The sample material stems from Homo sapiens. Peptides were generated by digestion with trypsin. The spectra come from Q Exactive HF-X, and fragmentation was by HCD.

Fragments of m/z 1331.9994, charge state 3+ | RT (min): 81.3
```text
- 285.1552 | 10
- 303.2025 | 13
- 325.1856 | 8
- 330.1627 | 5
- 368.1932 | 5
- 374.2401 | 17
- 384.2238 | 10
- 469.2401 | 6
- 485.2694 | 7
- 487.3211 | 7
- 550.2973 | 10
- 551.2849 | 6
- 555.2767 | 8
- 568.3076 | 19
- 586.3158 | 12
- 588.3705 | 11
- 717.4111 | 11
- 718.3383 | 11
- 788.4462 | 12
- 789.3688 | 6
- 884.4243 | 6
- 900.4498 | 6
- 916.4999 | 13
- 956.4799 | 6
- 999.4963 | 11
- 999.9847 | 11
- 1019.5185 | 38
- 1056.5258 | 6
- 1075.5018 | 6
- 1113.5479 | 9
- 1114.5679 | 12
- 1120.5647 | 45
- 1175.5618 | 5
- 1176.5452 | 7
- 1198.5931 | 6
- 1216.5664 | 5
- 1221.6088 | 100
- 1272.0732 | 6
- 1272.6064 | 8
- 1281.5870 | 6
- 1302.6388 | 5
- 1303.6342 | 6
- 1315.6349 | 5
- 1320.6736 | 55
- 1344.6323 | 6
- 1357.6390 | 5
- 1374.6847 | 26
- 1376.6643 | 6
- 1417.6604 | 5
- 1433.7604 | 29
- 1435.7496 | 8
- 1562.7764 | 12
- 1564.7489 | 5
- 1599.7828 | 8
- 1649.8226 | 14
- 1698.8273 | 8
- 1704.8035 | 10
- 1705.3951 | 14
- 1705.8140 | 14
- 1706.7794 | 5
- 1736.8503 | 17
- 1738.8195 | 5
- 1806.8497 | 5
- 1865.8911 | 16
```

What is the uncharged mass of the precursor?
Evaluating 3 × (m/z − 1.00728) gives 3992.976 Da.

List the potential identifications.
VVGQTTPESFEKAPQVTESIESSELVTTCQAETLAGVK
Confidence: near certain
Other candidates: n/a

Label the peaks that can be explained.
303.20 [y3], 374.24 [y4], 487.32 [y5], 588.37 [y6], 717.41 [y7], 788.45 [y8], 916.50 [y9], 1019.52 [y10], 1120.56 [y11], 1221.61 [y12], 1320.67 [y13], 1433.76 [y14], 1649.82 [y16], 1736.85 [y17], 1865.89 [y18], 384.22 [b4], 485.27 [b5], 586.32 [b6], 1175.56 [b11], 1303.63 [b12], 1374.68 [b13], 1599.78 [b15], 900.45 [b17^2+], 568.31 [b6-H2O], 1357.64 [b13-NH3], 956.48 [b18-NH3^2+], 999.50 [b19-H2O^2+], 999.98 [b19-NH3^2+], 1056.53 [b20-NH3^2+], 1272.61 [b24-NH3^2+], 285.16 [int(VGQ)], 325.19 [int(PQV)], 330.16 [int(VTE)], 555.28 [int(PQVTE)], 718.34 [int(PESFEK)]